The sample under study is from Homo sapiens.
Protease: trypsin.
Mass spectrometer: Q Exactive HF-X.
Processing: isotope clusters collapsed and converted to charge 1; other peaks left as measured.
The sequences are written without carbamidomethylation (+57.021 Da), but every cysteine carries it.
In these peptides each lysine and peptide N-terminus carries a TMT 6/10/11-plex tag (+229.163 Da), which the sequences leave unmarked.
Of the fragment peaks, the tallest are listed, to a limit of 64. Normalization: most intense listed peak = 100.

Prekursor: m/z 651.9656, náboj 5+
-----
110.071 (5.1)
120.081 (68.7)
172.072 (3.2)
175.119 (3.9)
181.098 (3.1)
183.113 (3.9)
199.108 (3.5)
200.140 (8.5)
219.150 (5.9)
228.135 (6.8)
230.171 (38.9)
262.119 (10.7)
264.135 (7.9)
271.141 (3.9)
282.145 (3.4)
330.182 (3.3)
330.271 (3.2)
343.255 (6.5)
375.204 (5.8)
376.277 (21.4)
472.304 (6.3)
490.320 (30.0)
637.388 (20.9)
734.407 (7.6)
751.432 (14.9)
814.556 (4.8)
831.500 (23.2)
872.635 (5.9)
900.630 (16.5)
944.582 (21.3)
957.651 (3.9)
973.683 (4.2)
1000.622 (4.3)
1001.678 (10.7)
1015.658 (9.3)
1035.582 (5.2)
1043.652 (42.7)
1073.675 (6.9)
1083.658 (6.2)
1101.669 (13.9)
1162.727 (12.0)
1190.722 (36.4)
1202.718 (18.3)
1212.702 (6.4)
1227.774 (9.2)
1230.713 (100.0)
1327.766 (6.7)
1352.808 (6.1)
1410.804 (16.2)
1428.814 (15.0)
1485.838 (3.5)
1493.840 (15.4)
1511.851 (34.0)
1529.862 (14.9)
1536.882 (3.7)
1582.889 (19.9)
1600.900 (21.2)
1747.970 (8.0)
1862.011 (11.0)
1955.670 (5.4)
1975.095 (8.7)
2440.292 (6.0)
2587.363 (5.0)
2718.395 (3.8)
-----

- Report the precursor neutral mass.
  3254.792 Da = 5 × (m/z − 1.00728).

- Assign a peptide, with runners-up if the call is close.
  QKVEGTEPTTAFNLFVGNLNFNK, 0.99

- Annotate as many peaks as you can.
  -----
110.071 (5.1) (unknown)
120.081 (68.7) (imm F)
172.072 (3.2) (internal-GN)
175.119 (3.9) (unknown)
181.098 (3.1) (internal-PT-H2O)
183.113 (3.9) (unknown)
199.108 (3.5) (internal-PT)
200.140 (8.5) (internal-NL-CO)
219.150 (5.9) (unknown)
228.135 (6.8) (internal-NL)
230.171 (38.9) (intact tag)
262.119 (10.7) (internal-FN)
264.135 (7.9) (unknown)
271.141 (3.9) (internal-VGN)
282.145 (3.4) (unknown)
330.182 (3.3) (unknown)
330.271 (3.2) (unknown)
343.255 (6.5) (unknown)
375.204 (5.8) (internal-FNL)
376.277 (21.4) (y1)
472.304 (6.3) (b4++)
490.320 (30.0) (y2)
637.388 (20.9) (y3)
734.407 (7.6) (y4-NH3)
751.432 (14.9) (y4)
814.556 (4.8) (b3)
831.500 (23.2) (unknown)
872.635 (5.9) (unknown)
900.630 (16.5) (unknown)
944.582 (21.3) (unknown)
957.651 (3.9) (unknown)
973.683 (4.2) (unknown)
1000.622 (4.3) (b5)
1001.678 (10.7) (unknown)
1015.658 (9.3) (unknown)
1035.582 (5.2) (y7)
1043.652 (42.7) (unknown)
1073.675 (6.9) (a6)
1083.658 (6.2) (b6-H2O)
1101.669 (13.9) (b6)
1162.727 (12.0) (unknown)
1190.722 (36.4) (unknown)
1202.718 (18.3) (a7)
1212.702 (6.4) (b7-H2O)
1227.774 (9.2) (unknown)
1230.713 (100.0) (b7)
1327.766 (6.7) (b8)
1352.808 (6.1) (unknown)
1410.804 (16.2) (b9-H2O)
1428.814 (15.0) (b9)
1485.838 (3.5) (unknown)
1493.840 (15.4) (unknown)
1511.851 (34.0) (b10-H2O)
1529.862 (14.9) (b10)
1536.882 (3.7) (unknown)
1582.889 (19.9) (b11-H2O)
1600.900 (21.2) (b11)
1747.970 (8.0) (b12)
1862.011 (11.0) (b13)
1955.670 (5.4) (unknown)
1975.095 (8.7) (b14)
2440.292 (6.0) (unknown)
2587.363 (5.0) (unknown)
2718.395 (3.8) (unknown)
-----